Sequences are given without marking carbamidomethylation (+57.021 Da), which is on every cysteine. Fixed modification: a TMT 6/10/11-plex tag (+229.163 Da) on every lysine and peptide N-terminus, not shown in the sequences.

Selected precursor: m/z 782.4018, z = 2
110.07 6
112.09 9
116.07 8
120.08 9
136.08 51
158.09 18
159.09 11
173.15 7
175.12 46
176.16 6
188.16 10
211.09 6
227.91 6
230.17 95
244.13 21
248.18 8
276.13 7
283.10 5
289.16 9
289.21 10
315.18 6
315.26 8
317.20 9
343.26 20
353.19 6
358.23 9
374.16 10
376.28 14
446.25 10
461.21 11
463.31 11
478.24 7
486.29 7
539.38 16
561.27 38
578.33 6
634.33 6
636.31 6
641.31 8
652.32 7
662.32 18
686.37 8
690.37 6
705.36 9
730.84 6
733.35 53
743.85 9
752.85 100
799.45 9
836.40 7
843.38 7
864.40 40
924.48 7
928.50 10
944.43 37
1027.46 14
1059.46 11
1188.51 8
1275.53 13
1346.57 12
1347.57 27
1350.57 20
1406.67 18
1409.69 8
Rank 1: QQAELEAFENR (90%)
Chemical formula: C64[13C]4H107N18[15N]O23
Calculated mass: 1562.7892 Da
Mass error: -0.1 ppm
Matched intensity: 23%
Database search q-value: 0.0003
Protein match: NF-X1-type zinc finger protein NFXL1 (NFXL1, Q6ZNB6)
Residues: 853-863
Protein's organism: Homo sapiens
Order not shown by the fragments: A3-E4, A7-E9
Fragment assignments: 230.17 [intact tag] | 175.12 [y1] | 158.09 [y1-NH3] | 928.50 [b6] | 799.45 [b5] | 112.09 [immonium R-NH3] | 358.23 [b1] | 120.08 [immonium F] | 289.16 [y2] | 686.37 [b4] | 486.29 [b2] | 636.31 [y5]

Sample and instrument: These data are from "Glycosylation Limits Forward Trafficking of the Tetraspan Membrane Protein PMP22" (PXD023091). The sample was prepared from Homo sapiens. Sample details: strain: HEK293; material: cell lysate; treatment: anti-myc co-immunoprecipitation (PMP22 bait); extract: anti-myc immunoprecipitate; method: TMT 6-plex, MudPIT LC-MS/MS. Protein cleavage by trypsin. Frag. method: HCD.